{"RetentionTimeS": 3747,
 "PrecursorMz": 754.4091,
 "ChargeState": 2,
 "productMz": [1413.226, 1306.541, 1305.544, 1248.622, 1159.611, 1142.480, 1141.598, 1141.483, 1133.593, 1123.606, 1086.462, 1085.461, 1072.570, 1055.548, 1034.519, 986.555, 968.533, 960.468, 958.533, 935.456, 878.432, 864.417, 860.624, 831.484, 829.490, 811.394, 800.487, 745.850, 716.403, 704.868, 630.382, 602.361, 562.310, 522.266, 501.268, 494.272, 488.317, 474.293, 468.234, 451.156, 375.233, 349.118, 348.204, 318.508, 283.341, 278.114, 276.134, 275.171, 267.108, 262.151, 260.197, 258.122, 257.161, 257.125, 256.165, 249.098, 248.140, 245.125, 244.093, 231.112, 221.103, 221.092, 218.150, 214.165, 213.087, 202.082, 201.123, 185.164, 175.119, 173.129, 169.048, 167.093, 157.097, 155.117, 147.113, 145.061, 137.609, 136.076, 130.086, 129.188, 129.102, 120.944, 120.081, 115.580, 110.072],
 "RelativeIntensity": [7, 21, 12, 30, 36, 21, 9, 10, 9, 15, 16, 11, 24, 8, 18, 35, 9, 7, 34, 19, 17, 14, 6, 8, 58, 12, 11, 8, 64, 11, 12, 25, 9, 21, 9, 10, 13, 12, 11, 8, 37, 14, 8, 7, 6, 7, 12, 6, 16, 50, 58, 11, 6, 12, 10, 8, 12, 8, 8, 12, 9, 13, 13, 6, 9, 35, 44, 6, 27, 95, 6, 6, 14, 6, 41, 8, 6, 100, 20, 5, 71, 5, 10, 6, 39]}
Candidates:
1. VGVEHGEGLGVVDLK - 0.99
Mods: none | Calculated monoisotopic mass: 1506.8042 Da | Explained intensity: 32% | Bonds covered: 12 of 14 | Protein: Fumarylacetoacetate hydrolase domain containing 2A (A0A8C4IHH5) | Location: 17-31 | Precursor neutral mass: 1506.804 Da | Order not fixed by the main ion series: G6-E7, G8-L9
Peak annotations: {"110.07": "imm. H", "129.10": "a2", "130.09": "y1-NH3", "147.11": "y1", "157.10": "b2", "244.09": "int. GEG", "256.17": "b3", "260.20": "y2", "468.23": "b10 2+", "474.29": "y4", "494.27": "a5", "522.27": "b5", "562.31": "y11 2+", "630.38": "y6", "704.87": "y14 2+", "800.49": "y8", "878.43": "b9", "935.46": "b10", "968.53": "y10-H2O", "986.56": "y10", "1034.52": "b11", "1123.61": "y11", "1133.59": "b12", "1248.62": "b13"}
Looks chimeric with: SGGM(+15.99)SNELNNIISR [z=2] - b2 145.06, y1 175.12, b3 202.08, y2 262.15, b4 349.12, y3 375.23, y4 488.32, y5 602.36, y6 716.40, y7 829.49, y8 958.53, y9 1072.57, y10 1159.61

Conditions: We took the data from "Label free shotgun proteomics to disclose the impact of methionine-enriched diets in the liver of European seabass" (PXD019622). The sample was prepared from Dicentrarchus labrax. Sample details: material: liver; time: 85 days of feeding. For digestion, trypsin was used. For these measurements the instrument was Q Exactive.